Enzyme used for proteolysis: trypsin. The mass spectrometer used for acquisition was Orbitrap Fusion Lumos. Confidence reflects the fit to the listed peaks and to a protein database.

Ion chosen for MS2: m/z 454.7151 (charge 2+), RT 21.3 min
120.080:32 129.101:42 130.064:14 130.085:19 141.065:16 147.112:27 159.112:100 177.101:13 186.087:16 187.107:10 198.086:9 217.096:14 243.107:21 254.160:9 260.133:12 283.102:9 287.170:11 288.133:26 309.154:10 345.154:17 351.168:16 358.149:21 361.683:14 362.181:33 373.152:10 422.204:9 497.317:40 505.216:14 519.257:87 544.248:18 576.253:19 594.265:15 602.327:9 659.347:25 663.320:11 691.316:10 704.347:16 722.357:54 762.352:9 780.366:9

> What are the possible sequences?
GGAGFPAGM(ox)K - secure

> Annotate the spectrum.
120.08	immonium F
129.10	y1-H2O
130.09	y1-NH3
147.11	y1
186.09	b3
243.11	b4
260.13	y5^2
287.17	y3-CH4SO
351.17	y3
362.18	y7^2
373.15	internal PAGM(ox)
422.20	y4
519.26	y5
602.33	y6-CH4SO
659.35	y7-CH4SO

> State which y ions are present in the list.
y1, y3, y4, y5 and y7.